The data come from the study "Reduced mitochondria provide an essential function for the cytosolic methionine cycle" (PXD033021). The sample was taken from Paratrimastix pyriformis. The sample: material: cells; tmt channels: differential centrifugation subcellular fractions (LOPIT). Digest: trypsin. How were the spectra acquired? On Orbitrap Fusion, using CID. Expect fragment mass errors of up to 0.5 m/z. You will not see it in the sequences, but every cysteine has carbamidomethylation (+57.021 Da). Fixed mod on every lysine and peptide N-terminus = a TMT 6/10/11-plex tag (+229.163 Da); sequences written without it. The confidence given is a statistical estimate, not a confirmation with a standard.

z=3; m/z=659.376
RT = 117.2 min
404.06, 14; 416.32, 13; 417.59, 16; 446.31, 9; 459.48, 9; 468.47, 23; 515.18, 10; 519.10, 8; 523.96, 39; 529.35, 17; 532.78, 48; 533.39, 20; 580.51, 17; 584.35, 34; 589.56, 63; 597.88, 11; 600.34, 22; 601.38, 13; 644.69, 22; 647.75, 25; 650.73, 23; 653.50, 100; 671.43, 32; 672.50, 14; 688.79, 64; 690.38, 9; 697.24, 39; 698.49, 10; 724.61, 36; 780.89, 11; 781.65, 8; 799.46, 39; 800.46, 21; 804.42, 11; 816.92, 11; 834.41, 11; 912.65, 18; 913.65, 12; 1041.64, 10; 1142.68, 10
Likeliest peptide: PQELHTELQAALAAVR, 0.99
Calculated mass: 1975.1054 Da
Bonds covered: 9 of 15
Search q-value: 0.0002
Protein: NAD+ synthase (PAPYR_668, A0ABQ8UYM3)
Protein positions: 2-17
Observed mass: 1975.106 Da
Order not shown by the fragments: P1-E3, L4-H5, A13-R16
Fragment ions:
- y4, 416.32
- b6++, 468.47
- y5, 529.35
- b7++, 532.78
- b8-H2O++, 580.51
- b3, 584.35
- b8++, 589.56
- y6, 600.34
- y7, 671.43
- y7 13C, 672.50
- b10++, 688.79
- y13++, 697.24
- b11++, 724.61
- b12++, 780.89
- y8, 799.46
- y8 13C, 800.46
- b5, 834.41
- y9, 912.65
- y9 13C, 913.65
- y10, 1041.64
- y11, 1142.68